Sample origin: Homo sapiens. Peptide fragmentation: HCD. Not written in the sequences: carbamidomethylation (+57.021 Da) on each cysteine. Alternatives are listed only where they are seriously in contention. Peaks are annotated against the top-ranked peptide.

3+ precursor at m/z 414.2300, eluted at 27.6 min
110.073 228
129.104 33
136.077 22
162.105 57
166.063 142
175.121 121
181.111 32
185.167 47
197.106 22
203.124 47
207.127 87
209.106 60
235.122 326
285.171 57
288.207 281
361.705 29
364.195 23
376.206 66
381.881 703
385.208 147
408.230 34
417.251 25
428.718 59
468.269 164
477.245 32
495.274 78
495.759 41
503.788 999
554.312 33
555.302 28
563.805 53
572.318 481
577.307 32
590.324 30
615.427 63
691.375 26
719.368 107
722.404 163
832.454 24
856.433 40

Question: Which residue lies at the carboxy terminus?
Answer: R = arginine.

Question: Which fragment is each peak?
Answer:
  175.121 y1
  288.207 y2
  417.251 y3
  554.312 y4
  722.404 y6
  361.705 y6^2+
  468.269 y8^2+
  503.788 y9^2+
  572.318 y10^2+
  381.881 y10^3+
  235.122 b2
  477.245 b9^2+
  495.274 y9-NH3^2+
  563.805 y10-NH3^2+
  207.127 a2
  408.230 parent-H2O^3+
  181.111 int HA-CO
  209.106 int HA
  285.171 int AGR
  110.073 immonium H

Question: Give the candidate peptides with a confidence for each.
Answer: PHAGRPAHELR (confidence 0.99)